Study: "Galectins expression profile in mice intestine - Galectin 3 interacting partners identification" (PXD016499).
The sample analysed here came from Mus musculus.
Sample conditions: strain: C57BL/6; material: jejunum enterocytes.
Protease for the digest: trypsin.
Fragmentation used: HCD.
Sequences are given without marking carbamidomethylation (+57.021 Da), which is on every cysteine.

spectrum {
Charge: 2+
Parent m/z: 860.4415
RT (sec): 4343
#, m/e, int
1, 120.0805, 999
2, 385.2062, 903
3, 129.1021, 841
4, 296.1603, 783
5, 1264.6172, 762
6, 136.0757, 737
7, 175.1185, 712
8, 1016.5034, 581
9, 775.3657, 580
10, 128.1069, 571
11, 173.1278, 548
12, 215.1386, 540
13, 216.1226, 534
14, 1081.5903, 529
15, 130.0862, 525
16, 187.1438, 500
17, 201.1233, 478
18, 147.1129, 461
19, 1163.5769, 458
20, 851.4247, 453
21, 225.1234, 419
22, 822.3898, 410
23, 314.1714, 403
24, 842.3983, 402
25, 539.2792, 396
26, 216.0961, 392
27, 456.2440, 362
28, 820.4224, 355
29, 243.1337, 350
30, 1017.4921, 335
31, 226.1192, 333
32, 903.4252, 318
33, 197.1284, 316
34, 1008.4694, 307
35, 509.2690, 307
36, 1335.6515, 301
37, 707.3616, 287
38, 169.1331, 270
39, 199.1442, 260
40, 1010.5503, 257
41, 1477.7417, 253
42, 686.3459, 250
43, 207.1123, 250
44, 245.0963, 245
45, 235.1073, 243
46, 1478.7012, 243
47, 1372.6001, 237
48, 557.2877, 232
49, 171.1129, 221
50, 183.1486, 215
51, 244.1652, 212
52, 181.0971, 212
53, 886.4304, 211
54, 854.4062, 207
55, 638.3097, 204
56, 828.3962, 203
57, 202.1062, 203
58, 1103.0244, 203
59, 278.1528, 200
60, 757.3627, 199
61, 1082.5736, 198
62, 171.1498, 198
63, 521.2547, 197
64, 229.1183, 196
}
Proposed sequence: (ac)-ISAAATFIQHESFQK, probability 90%
Mods: acetylation on the N-terminus | Formula: C78H118N20O24 | Theoretical neutral mass: 1718.8628 Da | Mass error: +3.3 ppm | Intensity explained: 54% | Bonds covered: 11 of 14 | Protein match: Plakophilin-2 (Pkp2, Q9CQ73) | Residues: 328-342 | Protein's organism: Mus musculus | Order not shown by the fragments: I1-S2, S12-Q14
Explained peaks:
ion	m/z
y1	147.1129
y4	509.2690
y5	638.3097
y6	775.3657
y7	903.4252
y8	1016.5034
y9	1163.5769
y10	1264.6172
y11	1335.6515
y13	1477.7417
b2	243.1337
b3	314.1714
b4	385.2062
b5	456.2440
b6	557.2877
b10	1082.5736
y1-H2O	129.1021
y1-NH3	130.0862
y6-H2O	757.3627
b2-H2O	225.1234
b3-H2O	296.1603
b6-H2O	539.2792
b7-H2O	686.3459
a1	128.1069
a2	215.1386
parent-H2O++	851.4247
int SF-CO	207.1123
int SF	235.1073
Imm-F	120.0805